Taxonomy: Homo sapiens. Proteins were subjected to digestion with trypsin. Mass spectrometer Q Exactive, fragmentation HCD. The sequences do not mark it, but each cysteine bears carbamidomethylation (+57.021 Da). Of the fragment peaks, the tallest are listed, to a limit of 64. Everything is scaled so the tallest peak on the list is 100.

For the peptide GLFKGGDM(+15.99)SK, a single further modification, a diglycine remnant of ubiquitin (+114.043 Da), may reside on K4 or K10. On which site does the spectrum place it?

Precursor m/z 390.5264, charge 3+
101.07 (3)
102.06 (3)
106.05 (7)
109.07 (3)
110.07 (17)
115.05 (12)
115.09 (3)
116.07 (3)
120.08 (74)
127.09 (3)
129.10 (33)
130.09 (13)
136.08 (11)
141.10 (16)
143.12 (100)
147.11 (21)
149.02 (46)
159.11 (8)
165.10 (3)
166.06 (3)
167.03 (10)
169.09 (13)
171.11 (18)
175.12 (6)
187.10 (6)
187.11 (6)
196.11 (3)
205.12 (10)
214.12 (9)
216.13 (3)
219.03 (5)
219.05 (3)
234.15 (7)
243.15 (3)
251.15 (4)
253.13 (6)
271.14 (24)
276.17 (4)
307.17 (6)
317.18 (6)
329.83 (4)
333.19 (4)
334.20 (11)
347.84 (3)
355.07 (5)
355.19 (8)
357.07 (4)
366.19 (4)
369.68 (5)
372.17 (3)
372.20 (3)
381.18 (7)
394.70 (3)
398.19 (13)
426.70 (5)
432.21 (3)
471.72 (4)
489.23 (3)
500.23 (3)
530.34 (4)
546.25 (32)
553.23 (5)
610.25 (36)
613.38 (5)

The position is K4, as in GLFK(+114.04)GGDM(+15.99)SK. Placement on K4 fits y1 at 147.11, y2 at 234.15 and y3 at 381.18; placement on K10 does not.

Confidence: very strong
Ion assignments: internal GG 115.05 | imm F 120.08 | y1-H2O 129.10 | y1-NH3 130.09 | a2 143.12 | y1 147.11 | b2 171.11 | y2-H2O 216.13 | y2 234.15 | y3-CH4SO 317.18 | y3 381.18 | y7-CH4SO^2+ 394.70 | y7^2+ 426.70 | y4-CH4SO 432.21 | y5-CH4SO 489.23 | y8^2+ 500.23 | y6-CH4SO 546.25 | y5 553.23 | y6 610.25